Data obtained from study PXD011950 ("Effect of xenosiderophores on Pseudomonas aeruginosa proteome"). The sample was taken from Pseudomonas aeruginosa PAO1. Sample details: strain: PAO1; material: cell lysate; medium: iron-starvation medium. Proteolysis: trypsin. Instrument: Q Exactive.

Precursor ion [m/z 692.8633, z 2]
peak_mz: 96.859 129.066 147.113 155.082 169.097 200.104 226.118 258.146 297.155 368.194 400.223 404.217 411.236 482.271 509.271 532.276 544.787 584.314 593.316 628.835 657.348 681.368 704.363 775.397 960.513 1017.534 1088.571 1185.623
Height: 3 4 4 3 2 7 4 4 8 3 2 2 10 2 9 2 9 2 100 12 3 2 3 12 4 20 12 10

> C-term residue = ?
Lysine, symbol K.

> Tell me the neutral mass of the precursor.
1383.712 Da, the result of (m/z minus 1.00728) times 2.

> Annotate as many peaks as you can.
147.113 y1 +K, 404.217 y3 +QE, 532.276 y4 +Q, 704.363 y6 +TA, 775.397 y7 +A, 960.513 y9 +GK, 1017.534 y10 +G, 509.271 y10++, 1088.571 y11 +A, 544.787 y11++, 1185.623 y12 +P, 593.316 y12++, 628.835 y13++ +A, 657.348 y14++ +G, 129.066 b2 +AG, 200.104 b3 +A, 297.155 b4 +P, 368.194 b5 +A, 681.368 b9, 258.146 y2-H2O, 584.314 y12-H2O++, 169.097 int AP, 226.118 int GAP, 411.236 int PAGGK, 482.271 int PAGGKA

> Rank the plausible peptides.
AGAPAGGKATAQQEK
Match confidence: very strong

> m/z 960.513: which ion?
The peak at m/z 960.513 belongs to y9, i.e. the last 9 residues (GKATAQQEK), charge 1+.

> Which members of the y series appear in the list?
y1, y3, y4, y6, y7, y9, y10, y11, y12, y13 and y14.

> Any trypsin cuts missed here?
missed=1; after K8.

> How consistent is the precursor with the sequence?
The calculated m/z is 692.8626, so the error is +1.0 ppm.